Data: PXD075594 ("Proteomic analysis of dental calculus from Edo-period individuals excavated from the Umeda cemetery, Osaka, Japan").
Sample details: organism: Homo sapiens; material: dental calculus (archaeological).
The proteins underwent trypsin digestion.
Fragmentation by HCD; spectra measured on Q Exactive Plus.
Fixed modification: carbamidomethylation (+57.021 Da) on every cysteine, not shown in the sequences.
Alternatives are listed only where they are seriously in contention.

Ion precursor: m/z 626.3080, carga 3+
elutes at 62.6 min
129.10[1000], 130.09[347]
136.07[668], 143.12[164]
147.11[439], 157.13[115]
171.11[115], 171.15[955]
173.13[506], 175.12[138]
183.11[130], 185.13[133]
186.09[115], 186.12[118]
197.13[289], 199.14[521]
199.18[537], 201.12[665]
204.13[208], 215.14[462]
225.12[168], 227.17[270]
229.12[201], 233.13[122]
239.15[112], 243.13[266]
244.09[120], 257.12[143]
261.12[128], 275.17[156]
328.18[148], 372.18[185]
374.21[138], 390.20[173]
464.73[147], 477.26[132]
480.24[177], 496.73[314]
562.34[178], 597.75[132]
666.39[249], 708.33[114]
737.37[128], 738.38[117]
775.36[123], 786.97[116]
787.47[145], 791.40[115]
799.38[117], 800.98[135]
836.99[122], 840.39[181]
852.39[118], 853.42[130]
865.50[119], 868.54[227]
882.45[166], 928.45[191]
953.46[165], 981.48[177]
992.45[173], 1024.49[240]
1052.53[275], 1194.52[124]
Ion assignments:
129.10,y(1)-H2O+
171.15,a(2)+
199.14,b(2)+
147.11,y(1)+
130.09,y(1)-NH3+
496.73,y(7)++
928.45,y(7)-CH4SO+
372.18,int. ELE
992.45,y(7)+
328.18,b(3)+
464.73,y(7)-CH4SO++
597.75,y(9)++
1194.52,y(9)+
775.36,y(12)++
708.33,y(5)-H2O+
Putative IDs:
#1 VVELEISDHEM[+15.9949]ERFK | probable
Mods: oxidation on M11; Formula: C81H129N21O28S; Precursor mass error: -0.8 ppm; Share of listed intensity explained: 33%; Neutral mass: 1875.902 Da